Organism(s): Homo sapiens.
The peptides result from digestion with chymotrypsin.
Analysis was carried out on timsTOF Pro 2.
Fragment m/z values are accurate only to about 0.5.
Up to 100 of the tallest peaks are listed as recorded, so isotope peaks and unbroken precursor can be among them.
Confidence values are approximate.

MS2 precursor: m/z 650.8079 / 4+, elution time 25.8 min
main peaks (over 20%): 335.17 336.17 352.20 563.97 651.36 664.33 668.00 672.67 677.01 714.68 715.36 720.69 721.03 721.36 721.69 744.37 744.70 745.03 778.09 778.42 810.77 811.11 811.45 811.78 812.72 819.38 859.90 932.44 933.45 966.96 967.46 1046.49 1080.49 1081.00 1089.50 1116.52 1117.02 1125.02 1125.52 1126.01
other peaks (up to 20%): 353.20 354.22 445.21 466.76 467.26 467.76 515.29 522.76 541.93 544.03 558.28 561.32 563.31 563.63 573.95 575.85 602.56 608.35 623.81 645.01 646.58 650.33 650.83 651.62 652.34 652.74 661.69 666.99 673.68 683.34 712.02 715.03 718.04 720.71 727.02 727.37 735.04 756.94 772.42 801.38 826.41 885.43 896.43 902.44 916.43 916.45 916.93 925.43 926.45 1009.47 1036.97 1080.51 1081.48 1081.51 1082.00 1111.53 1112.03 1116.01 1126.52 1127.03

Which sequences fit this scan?
#1 KSAC[Carbamidomethyl]KEDIPSEKSEEITTGSAWF: secure

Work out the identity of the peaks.
352.20 [y(2)+], 819.38 [b(7)+], 932.44 [b(8)+], 1116.52 [b(10)+], 859.90 [b(15)++], 916.45 [b(16)++], 967.46 [b(17)++], 1046.49 [b(19)++], 1089.50 [b(20)++], 1125.52 [b(21)++], 801.38 [b(7)-H2O+], 646.58 [parent-H2O++++], 353.20 [y(2)+ isotope], 933.45 [b(8)+ isotope]